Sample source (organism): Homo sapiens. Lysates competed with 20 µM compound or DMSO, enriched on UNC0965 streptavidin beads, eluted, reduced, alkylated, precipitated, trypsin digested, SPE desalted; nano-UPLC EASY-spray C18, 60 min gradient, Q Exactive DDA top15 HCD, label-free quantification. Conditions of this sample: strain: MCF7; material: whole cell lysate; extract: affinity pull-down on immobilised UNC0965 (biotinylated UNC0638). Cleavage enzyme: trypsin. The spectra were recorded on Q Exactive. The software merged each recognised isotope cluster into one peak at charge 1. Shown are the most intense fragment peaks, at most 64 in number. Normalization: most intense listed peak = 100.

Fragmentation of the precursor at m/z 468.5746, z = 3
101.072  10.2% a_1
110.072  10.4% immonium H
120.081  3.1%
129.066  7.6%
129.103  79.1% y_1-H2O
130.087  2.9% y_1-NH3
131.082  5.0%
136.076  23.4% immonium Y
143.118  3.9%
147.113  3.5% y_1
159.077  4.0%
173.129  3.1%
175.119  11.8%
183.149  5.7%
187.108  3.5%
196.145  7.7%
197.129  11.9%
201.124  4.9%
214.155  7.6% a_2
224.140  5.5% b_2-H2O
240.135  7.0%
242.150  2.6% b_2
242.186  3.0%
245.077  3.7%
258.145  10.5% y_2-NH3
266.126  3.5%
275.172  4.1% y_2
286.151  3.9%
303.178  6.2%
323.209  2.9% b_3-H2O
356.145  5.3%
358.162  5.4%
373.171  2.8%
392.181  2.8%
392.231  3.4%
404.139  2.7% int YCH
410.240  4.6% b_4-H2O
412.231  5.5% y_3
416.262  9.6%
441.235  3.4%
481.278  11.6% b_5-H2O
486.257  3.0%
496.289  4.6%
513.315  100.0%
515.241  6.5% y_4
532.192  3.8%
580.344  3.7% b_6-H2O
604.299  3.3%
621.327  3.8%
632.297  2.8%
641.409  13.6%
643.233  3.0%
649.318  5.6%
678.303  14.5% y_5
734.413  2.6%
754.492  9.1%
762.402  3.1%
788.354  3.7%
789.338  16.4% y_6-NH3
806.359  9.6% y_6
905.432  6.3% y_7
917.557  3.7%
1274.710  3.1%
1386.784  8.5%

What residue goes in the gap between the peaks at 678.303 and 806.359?
Measured gap 128.056 versus residue mass 128.059: a match to glutamine (Q).

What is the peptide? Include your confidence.
1) QIVSAVQYCHQK | high

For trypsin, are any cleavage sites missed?
None were missed.

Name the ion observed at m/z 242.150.
That's b_2 at m/z 242.150, in other words the first 2 residues (QI), charge 1+.

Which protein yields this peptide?
Serine/threonine-protein kinase MARK1 (MARK1, Q9P0L2), residues 165 to 176 (other genes whose proteins hold it: 2).

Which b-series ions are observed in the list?
b2.